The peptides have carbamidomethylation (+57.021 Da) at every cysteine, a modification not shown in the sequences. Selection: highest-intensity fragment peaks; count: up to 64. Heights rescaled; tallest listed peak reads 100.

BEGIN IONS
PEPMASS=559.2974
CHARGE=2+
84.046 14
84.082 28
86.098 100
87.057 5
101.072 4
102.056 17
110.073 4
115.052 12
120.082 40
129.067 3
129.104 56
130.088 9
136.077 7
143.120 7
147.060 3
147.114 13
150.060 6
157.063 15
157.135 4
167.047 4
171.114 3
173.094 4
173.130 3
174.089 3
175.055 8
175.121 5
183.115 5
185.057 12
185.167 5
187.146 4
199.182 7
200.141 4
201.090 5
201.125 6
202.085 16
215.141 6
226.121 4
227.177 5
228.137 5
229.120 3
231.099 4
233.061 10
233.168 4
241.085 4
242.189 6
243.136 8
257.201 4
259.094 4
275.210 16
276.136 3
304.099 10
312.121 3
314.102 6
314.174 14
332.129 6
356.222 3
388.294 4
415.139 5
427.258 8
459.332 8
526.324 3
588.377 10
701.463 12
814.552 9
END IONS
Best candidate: (ac)-SIANN(deam)N(deam)AIKK as its M+1 isotope
Est. probability: 30%
Also possible: (ac)-SIAN(deam)NN(deam)AIKK as its M+1 isotope (25%); (ac)-SIAN(deam)N(deam)N(deam)AIKK (25%); (ac)-SIAN(deam)N(deam)NAIKK as its M+1 isotope (15%)
The extra dalton could be deamidation or an isotope peak.
Explained peaks for the leading candidate: imm K-NH3 = 84.08, imm L/I = 86.10, imm N = 87.06, a1 = 102.06, y1-H2O = 129.10, y1-NH3 = 130.09, y1 = 147.11, a2 = 215.14, b2 = 243.14, y2-H2O = 257.20, y2 = 275.21, b3 = 314.17, y3 = 388.29, y4 = 459.33

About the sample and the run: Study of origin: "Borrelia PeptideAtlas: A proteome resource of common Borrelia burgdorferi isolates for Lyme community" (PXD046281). Species of origin: Borreliella burgdorferi. Sample conditions: strain: B31; time: stationary phase; method: Q Exactive.